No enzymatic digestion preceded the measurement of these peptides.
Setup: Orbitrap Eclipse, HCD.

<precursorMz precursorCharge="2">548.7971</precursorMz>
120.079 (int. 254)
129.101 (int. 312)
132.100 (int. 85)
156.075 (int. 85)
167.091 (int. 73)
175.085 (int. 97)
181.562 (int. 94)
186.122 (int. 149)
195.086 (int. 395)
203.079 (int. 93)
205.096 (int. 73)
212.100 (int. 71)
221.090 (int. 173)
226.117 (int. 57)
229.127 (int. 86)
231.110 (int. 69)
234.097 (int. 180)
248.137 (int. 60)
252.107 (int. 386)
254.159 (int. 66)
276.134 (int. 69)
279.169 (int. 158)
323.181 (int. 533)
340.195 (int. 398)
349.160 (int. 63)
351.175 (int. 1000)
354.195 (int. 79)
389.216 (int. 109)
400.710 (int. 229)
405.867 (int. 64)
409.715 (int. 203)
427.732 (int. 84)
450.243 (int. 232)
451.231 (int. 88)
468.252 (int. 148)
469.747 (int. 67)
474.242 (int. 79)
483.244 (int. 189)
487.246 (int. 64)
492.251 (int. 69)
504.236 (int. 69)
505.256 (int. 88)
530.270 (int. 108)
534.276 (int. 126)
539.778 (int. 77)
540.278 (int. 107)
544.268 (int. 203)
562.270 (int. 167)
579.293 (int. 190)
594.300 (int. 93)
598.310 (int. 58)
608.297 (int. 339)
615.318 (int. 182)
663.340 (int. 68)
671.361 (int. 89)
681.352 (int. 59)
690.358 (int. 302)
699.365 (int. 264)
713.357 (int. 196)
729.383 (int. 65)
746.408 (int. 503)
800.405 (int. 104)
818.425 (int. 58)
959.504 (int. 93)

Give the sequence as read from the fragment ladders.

The precursor has m/z 548.7971 and charge 2+, which gives a neutral mass of 1095.580 Da.

y series, C-terminal end first, starting from the mass of water plus a proton (19.018):
y1 132.100: +113.082 = L/I
y2 279.169: +147.069 = F
y ion 746.408: +467.239 = an unassigned stretch
Spacing between the final y ion and MH+: 350.18 = an unassigned stretch

In the b series, reading runs from the N-terminus and begins at a proton (1.007):
b2 195.086: +194.079 = a gap that may be G + H (this step gives no order)
b3 252.107: +57.021 = G
b4 351.175: +99.068 = V
b6 505.256: +154.081 = a gap that may be G + P (this step gives no order)
b7 562.270: +57.014 = G
b8 690.358: +128.088 = K
b9 818.425: +128.067 = Q
From the last b ion to the whole peptide (MH+, less water): 260.15 = a gap that may be F + L/I (this step gives no order)

The steps fix [194.079]GV[154.081]GKQFL, where a mass stands for residues that they leave open. Read L as L or I.

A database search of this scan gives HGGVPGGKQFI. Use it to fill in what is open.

194.079 Da is HG, whose residues add up to 194.080.
154.081 Da is PG, whose residues add up to 154.074.
The peptide's calculated mass is 1095.583 Da.

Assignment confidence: confident
Explained peaks:
m/z 120.08: F immonium
m/z 132.10: y1
m/z 167.09: a2
m/z 186.12: internal GK
m/z 195.09: b2
m/z 212.10: internal PGG
m/z 234.10: b3-H2O
m/z 248.14: internal QF-CO
m/z 252.11: b3
m/z 276.13: internal QF
m/z 279.17: y2
m/z 323.18: a4
m/z 340.20: internal PGGK
m/z 351.18: b4
m/z 389.22: y3-H2O
m/z 400.71: b9-H2O 2+
m/z 409.72: b9 2+
m/z 468.25: internal PGGKQ
m/z 474.24: b10-H2O 2+
m/z 483.24: b10 2+
m/z 487.25: b6-H2O
m/z 505.26: b6
m/z 534.28: a7
m/z 540.28: prec-NH3 2+
m/z 544.27: b7-H2O
m/z 562.27: b7
m/z 615.32: internal PGGKQF
m/z 690.36: b8
m/z 729.38: y7-NH3
m/z 746.41: y7
m/z 800.41: b9-H2O
m/z 818.43: b9